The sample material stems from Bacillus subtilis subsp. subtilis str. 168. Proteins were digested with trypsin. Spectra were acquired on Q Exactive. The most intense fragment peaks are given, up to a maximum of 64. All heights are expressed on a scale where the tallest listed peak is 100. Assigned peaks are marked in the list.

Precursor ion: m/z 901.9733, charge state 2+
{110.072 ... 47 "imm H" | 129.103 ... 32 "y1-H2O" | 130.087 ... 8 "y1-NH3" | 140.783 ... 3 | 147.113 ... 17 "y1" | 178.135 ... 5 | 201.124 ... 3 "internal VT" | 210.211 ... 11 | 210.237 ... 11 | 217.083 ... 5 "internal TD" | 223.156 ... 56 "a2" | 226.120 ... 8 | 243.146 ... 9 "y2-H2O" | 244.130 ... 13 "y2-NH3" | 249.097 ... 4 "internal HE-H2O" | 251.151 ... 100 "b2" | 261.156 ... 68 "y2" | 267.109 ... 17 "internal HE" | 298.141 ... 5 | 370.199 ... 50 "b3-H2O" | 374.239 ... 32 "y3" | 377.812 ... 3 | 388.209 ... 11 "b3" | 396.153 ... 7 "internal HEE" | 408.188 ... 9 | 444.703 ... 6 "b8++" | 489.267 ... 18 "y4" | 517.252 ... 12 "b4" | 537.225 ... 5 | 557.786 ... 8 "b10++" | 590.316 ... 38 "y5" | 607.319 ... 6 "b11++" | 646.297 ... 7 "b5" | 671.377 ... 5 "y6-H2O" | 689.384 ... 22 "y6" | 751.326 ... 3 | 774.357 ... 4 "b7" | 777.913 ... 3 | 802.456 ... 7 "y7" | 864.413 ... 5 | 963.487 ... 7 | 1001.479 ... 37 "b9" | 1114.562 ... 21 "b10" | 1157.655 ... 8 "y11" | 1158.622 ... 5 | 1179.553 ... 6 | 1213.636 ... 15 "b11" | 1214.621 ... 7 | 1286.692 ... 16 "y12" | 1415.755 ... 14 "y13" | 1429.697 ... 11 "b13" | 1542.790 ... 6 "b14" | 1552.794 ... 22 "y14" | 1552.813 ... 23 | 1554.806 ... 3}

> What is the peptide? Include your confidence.
HLHEEGANLIVTDINK (99%)

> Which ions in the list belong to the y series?
y1, y2, y3, y4, y5, y6, y7, y11, y12, y13 and y14.

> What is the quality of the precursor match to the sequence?
The mass error is -0.1 ppm, as the calculated m/z is 901.9734.

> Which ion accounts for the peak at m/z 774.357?
Peak at m/z 774.357, assigned b7: the first 7 residues (HLHEEGA), charge 1+.